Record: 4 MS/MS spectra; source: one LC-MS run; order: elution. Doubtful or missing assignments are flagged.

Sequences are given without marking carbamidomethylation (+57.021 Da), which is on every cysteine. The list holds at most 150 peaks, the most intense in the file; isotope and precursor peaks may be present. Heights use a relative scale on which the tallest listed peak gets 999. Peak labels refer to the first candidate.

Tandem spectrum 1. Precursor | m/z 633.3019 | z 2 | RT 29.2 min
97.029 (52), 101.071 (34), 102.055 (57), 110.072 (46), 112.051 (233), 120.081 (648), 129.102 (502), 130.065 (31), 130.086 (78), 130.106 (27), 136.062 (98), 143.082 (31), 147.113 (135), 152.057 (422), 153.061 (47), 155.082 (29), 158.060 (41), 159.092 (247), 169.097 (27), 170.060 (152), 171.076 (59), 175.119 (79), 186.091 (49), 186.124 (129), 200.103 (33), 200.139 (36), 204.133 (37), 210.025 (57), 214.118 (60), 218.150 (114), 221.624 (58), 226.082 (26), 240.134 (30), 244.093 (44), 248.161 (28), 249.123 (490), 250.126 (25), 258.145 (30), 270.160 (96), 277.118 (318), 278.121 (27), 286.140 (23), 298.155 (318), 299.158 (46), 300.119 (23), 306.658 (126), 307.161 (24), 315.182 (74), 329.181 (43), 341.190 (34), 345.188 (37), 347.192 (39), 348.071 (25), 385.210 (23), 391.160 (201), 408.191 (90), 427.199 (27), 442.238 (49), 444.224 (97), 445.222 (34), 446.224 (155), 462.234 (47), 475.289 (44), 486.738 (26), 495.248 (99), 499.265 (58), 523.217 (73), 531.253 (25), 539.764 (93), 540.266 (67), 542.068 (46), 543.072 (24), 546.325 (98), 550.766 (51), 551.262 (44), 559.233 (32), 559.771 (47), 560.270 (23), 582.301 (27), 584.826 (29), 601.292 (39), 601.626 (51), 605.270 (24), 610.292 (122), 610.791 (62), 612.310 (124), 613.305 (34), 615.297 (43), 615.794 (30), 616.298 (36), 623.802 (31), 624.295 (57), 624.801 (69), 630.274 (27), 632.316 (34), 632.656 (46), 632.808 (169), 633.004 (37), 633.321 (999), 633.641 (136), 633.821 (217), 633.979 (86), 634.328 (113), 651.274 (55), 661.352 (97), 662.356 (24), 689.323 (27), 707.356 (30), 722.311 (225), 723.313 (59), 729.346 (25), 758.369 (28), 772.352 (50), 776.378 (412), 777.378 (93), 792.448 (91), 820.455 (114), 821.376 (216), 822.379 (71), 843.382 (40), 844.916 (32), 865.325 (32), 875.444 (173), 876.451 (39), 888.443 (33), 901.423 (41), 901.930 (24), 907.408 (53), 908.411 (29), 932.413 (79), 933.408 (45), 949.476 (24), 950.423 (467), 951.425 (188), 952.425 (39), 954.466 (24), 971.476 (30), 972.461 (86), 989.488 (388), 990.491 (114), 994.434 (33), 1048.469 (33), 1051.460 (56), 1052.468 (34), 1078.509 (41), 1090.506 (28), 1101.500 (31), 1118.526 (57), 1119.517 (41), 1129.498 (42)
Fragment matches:
102.055,imm E
120.081,imm F
129.102,y1-18
130.086,y1-17
130.106,y1-18 isotope
147.113,y1
200.139,y2-18
218.150,y2
249.123,a2
250.126,a2 isotope
277.118,b2
278.121,b2 isotope
329.181,y3-18
347.192,y3
391.160,b3
475.289,y4
486.738,y9-17^2
495.248,y9^2
546.325,y5
550.766,y10-18^2
551.262,y10-18^2 isotope
559.771,y10^2
560.270,y10^2 isotope
624.295,precursor-18^2
624.801,precursor-18^2 isotope
661.352,y6
662.356,y6 isotope
758.369,y7-18
776.378,y7
777.378,y7 isotope
875.444,y8
876.451,y8 isotope
971.476,y9-18
972.461,y9-17
989.488,y9
990.491,y9 isotope
1118.526,y10
Candidates:
  FENVDDAKEAK (0.99)
Modifications: none
Protein: Transformer-2 protein homolog beta (TRA2B, P62995)
Location: 166-176
Taxon: Homo sapiens
Order not shown by the fragments: none

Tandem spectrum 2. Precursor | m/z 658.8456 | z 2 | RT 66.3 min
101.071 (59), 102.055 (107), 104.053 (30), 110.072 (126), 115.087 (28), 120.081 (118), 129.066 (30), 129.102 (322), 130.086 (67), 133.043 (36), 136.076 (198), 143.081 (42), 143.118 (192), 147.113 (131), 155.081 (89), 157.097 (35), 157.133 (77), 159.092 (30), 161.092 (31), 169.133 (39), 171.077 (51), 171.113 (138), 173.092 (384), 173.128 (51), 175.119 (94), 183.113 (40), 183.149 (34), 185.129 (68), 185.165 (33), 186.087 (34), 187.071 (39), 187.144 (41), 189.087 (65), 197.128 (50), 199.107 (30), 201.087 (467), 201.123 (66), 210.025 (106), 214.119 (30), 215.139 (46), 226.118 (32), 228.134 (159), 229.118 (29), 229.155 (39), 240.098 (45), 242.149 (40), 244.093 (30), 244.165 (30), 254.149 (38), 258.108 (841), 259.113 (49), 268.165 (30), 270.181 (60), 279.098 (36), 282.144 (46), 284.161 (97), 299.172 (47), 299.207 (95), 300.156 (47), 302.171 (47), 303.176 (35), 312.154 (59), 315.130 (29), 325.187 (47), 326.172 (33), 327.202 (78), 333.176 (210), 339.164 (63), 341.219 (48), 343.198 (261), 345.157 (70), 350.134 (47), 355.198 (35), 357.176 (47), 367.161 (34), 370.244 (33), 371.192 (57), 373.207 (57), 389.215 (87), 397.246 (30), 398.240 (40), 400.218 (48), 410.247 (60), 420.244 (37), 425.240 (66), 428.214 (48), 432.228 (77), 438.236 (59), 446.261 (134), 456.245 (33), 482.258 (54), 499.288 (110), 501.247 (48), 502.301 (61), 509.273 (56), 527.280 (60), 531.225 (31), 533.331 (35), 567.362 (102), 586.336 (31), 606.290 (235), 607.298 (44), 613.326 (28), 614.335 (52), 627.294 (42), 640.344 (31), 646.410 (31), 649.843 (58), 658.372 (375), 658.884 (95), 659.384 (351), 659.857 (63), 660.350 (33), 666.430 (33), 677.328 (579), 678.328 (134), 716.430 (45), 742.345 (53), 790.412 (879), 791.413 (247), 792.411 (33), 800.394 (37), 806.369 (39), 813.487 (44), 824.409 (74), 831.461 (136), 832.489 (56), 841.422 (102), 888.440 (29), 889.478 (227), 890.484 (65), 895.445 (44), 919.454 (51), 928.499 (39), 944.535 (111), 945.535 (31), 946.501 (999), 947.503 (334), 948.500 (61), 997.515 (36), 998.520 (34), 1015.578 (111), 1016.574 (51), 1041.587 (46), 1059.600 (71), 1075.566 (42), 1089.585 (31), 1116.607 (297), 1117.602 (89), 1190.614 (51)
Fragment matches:
102.055,imm E
129.102,y1-18
130.086,y1-17
133.043,imm C(cam)
143.118,internal GL-28
147.113,y1
157.097,internal GV
157.133,internal IA-28
171.113,internal GL
173.092,a2
185.129,internal IA
187.071,internal EG
201.087,b2
228.134,internal GLG
240.098,b3-18
258.108,b3
259.113,b3 isotope
270.181,internal LGV
282.144,internal EGL-18
300.156,internal EGL
327.202,internal GLGV
333.176,y3
339.164,y6^2
341.219,internal GVIA
343.198,a4
345.157,internal IAC
357.176,internal EGLG
371.192,b4
400.218,a5
428.214,b5
446.261,y4
499.288,a6
509.273,b6-18
527.280,b6
606.290,y5
607.298,y5 isotope
649.843,precursor-18^2
677.328,y6
678.328,y6 isotope
790.412,y7
791.413,y7 isotope
792.411,y7 2nd isotope
889.478,y8
890.484,y8 isotope
928.499,y9-18
946.501,y9
947.503,y9 isotope
948.500,y9 2nd isotope
1116.607,y11
1117.602,y11 isotope
Candidates:
  AEGLGVIACIGEK (0.99)
Modifications: only the fixed ones
Protein: Triosephosphate isomerase (TPI1, P60174)
Location: 119-131
Taxon: Homo sapiens
Order not shown by the fragments: A1-E2, G11-E12

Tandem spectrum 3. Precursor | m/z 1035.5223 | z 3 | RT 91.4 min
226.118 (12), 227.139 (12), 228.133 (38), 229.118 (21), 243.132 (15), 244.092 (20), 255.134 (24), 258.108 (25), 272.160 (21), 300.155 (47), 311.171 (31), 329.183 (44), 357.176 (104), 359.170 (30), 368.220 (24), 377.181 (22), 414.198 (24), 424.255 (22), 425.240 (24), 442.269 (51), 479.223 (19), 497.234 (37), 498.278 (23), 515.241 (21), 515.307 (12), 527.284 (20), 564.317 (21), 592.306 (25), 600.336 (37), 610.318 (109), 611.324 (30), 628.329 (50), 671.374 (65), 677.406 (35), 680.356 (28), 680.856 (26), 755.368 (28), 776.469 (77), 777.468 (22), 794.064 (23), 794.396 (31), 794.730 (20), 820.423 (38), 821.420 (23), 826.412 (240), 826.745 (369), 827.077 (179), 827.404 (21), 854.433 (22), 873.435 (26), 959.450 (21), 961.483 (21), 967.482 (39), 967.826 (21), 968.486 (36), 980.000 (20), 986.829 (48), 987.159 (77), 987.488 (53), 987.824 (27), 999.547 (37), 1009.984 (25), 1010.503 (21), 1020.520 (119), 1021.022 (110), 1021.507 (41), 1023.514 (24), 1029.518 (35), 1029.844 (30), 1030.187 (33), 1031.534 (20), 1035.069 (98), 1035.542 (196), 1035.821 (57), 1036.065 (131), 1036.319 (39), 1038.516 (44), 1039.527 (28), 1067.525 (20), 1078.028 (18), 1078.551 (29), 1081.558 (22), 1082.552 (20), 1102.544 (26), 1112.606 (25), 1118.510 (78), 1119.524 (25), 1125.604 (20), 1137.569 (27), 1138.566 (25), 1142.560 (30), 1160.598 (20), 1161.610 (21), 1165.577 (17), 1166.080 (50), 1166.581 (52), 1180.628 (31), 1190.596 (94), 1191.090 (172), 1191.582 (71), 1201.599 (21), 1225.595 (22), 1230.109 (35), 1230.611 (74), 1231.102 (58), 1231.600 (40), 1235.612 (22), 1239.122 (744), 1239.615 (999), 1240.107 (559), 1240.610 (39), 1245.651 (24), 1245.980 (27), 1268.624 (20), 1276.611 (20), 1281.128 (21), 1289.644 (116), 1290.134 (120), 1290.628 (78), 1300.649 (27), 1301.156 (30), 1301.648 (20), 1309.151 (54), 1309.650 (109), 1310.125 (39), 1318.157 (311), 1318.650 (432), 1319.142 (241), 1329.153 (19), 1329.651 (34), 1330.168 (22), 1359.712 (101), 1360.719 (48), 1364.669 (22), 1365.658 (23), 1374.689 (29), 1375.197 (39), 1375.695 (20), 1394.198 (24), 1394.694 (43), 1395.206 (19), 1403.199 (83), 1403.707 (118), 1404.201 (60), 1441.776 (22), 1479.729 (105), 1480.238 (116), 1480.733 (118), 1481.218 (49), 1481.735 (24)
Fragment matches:
226.118,internal PQ
228.133,internal NL
243.132,internal EI
244.092,internal QN[+0.9840]
272.160,a3
300.155,b3
329.183,a4
357.176,b4
498.278,y4-17
515.307,y4
527.284,b6
600.336,a7
610.318,b7-18
611.324,b7-18 isotope
628.329,b7
680.356,y12^2
680.856,y12^2 isotope
1020.520,y18^2
1021.022,y18^2 isotope
1029.518,precursor-18^3
1029.844,precursor-18^3 isotope
1030.187,precursor-18^3 2nd isotope
1078.028,y19^2
1190.596,y21^2
1191.090,y21^2 isotope
1191.582,y21^2 2nd isotope
1230.109,y22-18^2
1230.611,y22-17^2
1239.122,y22^2
1239.615,y22^2 isotope
1240.107,y22^2 2nd isotope
1240.610,y22^2 3rd isotope
1281.128,y23-17^2
1289.644,y23^2
1309.151,y24-18^2
1309.650,y24-17^2
1318.157,y24^2
1318.650,y24^2 isotope
1319.142,y24^2 2nd isotope
1359.712,y12
1360.719,y12 isotope
1374.689,y25^2
1375.197,y25^2 isotope
1375.695,y25^2 2nd isotope
1394.198,y26-18^2
1394.694,y26-18^2 isotope
1395.206,y26-18^2 2nd isotope
1403.199,y26^2
1403.707,y26^2 isotope
1404.201,y26^2 2nd isotope
Candidates:
  GEIGLGTPPQN[+0.9840]FTVAFDTGSSNLWVPSRR (0.85)
Modifications: deamidation on N11
Protein: Napsin-A (NAPSA, O96009)
Location: 80-108
Taxon: Homo sapiens
Order not shown by the fragments: G1-I3, P9-Q10, F12-D17, T18-V25, P26-R29

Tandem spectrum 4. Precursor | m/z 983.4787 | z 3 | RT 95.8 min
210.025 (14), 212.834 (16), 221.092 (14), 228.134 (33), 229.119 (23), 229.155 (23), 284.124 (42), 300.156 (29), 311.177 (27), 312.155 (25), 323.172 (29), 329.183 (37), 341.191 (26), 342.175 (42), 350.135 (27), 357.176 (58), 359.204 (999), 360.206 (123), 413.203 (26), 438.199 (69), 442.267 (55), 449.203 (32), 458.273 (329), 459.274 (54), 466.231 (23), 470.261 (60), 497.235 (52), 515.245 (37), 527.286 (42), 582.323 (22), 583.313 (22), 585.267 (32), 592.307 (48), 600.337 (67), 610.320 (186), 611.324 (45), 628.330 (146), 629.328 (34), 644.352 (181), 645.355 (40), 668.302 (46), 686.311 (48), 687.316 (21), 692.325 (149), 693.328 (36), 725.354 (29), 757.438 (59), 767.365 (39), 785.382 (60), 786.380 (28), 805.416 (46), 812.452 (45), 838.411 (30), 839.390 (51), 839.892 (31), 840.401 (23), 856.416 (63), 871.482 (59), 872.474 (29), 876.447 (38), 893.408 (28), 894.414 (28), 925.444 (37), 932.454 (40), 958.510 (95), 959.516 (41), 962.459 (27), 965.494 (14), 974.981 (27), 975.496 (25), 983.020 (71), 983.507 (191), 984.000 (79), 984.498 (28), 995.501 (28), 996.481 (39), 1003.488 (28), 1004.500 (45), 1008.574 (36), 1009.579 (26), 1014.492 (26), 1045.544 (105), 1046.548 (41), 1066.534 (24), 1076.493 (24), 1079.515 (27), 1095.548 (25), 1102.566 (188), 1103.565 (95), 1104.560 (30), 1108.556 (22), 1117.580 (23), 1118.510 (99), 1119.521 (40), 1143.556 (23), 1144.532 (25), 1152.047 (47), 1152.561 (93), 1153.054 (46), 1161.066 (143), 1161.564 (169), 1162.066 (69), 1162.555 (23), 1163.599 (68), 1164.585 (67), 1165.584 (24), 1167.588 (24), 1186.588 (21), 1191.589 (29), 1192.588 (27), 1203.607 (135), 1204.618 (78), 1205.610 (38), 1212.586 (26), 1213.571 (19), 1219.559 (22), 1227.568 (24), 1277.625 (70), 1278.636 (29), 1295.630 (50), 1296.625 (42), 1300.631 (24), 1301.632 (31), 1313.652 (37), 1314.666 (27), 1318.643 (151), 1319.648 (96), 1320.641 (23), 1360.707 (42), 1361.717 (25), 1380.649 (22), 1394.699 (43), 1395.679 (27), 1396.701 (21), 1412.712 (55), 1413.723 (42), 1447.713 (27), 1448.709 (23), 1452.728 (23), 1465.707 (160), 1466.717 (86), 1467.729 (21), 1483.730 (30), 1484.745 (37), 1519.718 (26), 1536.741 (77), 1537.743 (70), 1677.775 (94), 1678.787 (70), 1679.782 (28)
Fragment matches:
228.134,internal NL
300.156,b3
323.172,internal PPQ
329.183,a4
341.191,y3-18
342.175,y3-17
357.176,b4
359.204,y3
360.206,y3 isotope
438.199,internal PPQN[+0.9840]
442.267,a5
458.273,y4
459.274,y4 isotope
470.261,b5
527.286,b6
585.267,internal PPQN[+0.9840]F
600.337,a7
610.320,b7-18
611.324,b7-18 isotope
628.330,b7
629.328,b7 isotope
644.352,y5
645.355,y5 isotope
686.311,internal PPQN[+0.9840]FT
687.316,internal PPQN[+0.9840]FT isotope
757.438,y6
871.482,y7
958.510,y8
959.516,y8 isotope
1045.544,y9
1046.548,y9 isotope
1102.566,y10
1103.565,y10 isotope
1104.560,y10 2nd isotope
1152.047,y21-18^2
1152.561,y21-17^2
1153.054,y21-17^2 isotope
1161.066,y21^2
1161.564,y21^2 isotope
1162.066,y21^2 2nd isotope
1186.588,y11-17
1203.607,y11
1204.618,y11 isotope
1212.586,b12
1295.630,b13-18
1296.625,b13-18 isotope
1300.631,y12-18
1301.632,y12-18 isotope
1313.652,b13
1314.666,b13 isotope
1318.643,y12
1319.648,y12 isotope
1320.641,y12 2nd isotope
1394.699,b14-18
1395.679,b14-17
1412.712,b14
1413.723,b14 isotope
1447.713,y13-18
1448.709,y13-18 isotope
1465.707,y13
1466.717,y13 isotope
1467.729,y13 2nd isotope
1483.730,b15
1484.745,b15 isotope
1519.718,y14-17
1536.741,y14
1537.743,y14 isotope
Candidates:
  GEIGLGTPPQN[+0.9840]FTVAFDTGSSNLWVPSR (0.55)
  GEIGLGTPPQ[+0.9840]NFTVAFDTGSSNLWVPSR (0.35)
Same sequence; the site is what is uncertain.
Protein: Napsin-A (NAPSA, O96009)
Location: 80-107
Taxon: Homo sapiens

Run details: Derived from Homo sapiens. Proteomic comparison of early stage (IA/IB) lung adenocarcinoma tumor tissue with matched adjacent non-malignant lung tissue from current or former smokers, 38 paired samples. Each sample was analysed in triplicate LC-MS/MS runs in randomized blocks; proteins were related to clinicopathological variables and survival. Conditions of this sample: material: lung tissue; clinical group: lung adenocarcinoma tumor; method: nanoLC-MS/MS, Q Exactive Plus, data-dependent, label-free. Fragmentation was carried out by HCD.